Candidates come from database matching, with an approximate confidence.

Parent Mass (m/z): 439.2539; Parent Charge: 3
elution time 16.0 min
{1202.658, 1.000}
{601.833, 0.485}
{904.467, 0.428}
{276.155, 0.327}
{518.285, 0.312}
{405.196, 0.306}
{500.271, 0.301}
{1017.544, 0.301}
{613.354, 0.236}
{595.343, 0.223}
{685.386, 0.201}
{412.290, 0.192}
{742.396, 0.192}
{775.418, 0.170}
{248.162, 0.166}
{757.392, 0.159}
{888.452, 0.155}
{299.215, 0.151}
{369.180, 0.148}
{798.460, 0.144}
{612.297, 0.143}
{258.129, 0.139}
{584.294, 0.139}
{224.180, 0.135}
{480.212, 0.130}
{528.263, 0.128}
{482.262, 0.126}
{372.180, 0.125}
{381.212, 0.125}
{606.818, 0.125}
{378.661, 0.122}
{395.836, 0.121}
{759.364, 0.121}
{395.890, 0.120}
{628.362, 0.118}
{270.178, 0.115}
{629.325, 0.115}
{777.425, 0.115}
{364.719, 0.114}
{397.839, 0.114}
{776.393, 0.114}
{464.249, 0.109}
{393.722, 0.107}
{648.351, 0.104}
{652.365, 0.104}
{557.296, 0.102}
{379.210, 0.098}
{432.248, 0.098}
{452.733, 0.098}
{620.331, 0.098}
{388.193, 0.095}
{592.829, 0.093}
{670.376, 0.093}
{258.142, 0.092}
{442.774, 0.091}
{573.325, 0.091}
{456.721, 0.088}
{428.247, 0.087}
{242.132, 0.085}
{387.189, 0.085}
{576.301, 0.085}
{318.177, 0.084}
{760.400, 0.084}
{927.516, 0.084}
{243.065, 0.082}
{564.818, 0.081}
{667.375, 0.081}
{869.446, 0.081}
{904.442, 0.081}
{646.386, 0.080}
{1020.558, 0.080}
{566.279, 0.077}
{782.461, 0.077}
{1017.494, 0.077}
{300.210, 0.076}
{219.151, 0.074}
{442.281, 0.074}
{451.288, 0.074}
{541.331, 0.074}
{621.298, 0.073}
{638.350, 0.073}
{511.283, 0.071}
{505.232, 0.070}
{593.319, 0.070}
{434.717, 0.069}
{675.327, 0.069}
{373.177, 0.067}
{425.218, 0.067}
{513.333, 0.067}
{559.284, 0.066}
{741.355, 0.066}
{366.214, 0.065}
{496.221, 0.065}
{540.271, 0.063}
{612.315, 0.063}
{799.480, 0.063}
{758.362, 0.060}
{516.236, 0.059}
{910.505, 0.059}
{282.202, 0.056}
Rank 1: LGKLEEKIEEK
Confidence: 99%
Modifications: none
Formula: C58H102N14O20
Precursor error: +0.3 ppm
Bond coverage: 9 of 10
Source protein: DUF883 domain-containing protein (BruAb1_1648, Q57BL6)
Position in protein: 8-18
Organism: Brucella abortus
Neutral mass: 1314.740 Da
Peak annotations: 1202.658 = y10; 601.833 = y10++; 904.467 = y7; 276.155 = y2; 518.285 = y4; 405.196 = y3; 500.271 = y4-H2O; 1017.544 = y8; 412.290 = b4; 775.418 = y6; 798.460 = b7; 628.362 = y5-H2O; 652.365 = b6-H2O; 379.210 = y6-H2O++; 452.733 = y7++; 592.829 = y10-H2O++; 670.376 = b6; 258.142 = y2-H2O; 573.325 = y9++; 428.247 = internal GKLE; 387.189 = y3-H2O; 564.818 = y9-NH3++; 646.386 = y5; 541.331 = b5; 593.319 = y10-NH3++

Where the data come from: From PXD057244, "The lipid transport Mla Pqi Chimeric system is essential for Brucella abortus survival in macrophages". Sample origin: Brucella abortus. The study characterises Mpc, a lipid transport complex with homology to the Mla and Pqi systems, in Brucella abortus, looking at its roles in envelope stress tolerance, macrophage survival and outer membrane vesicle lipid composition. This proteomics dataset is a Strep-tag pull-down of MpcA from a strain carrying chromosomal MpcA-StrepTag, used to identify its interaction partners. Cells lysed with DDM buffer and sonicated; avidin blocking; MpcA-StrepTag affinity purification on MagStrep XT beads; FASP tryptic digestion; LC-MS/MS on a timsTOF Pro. Sample conditions: material: cell lysate; extract: Strep-tag affinity pull-down of MpcA (MagStrep XT beads). Protease: trypsin. Which instrument? timsTOF Pro.